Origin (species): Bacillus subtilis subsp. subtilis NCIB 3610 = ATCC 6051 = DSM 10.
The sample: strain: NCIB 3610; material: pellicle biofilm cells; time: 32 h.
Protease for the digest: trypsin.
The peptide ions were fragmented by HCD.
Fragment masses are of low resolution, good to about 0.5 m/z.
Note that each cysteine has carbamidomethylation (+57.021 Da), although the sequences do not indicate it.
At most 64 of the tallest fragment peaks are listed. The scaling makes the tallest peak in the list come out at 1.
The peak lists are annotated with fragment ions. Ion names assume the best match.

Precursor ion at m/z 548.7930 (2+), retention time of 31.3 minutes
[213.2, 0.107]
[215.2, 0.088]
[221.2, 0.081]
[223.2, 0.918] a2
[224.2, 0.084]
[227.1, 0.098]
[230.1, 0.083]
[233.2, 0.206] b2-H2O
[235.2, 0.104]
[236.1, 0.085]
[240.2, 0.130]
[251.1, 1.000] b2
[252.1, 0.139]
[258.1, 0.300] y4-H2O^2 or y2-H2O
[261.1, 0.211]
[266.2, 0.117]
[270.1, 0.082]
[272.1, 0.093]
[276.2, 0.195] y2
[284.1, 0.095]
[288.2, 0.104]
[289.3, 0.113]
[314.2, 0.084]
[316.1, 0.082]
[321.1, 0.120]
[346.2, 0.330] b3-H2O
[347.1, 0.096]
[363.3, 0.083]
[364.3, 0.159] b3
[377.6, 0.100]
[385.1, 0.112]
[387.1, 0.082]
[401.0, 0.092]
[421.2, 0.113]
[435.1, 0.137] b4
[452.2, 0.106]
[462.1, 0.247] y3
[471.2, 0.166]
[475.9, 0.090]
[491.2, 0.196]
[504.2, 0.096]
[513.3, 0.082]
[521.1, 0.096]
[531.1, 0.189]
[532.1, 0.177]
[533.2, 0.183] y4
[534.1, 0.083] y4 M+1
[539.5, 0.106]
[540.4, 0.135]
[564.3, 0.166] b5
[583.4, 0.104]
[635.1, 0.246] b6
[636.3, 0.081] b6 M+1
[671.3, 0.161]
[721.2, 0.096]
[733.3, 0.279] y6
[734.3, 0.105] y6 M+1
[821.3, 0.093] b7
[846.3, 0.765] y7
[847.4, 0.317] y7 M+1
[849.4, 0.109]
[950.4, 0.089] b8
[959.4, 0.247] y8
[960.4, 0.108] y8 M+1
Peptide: HLLAEAWEK (confident)
Modifications: none; Monoisotopic mass: 1095.5713 Da; Precursor error: +0.1 ppm; Share of listed intensity explained: 57%; Bond coverage: 8 of 8; Protein: ClpXP adapter protein SpxH (spxH, O31606); Location: 72-80; Species: Bacillus subtilis; Neutral mass: 1095.571 Da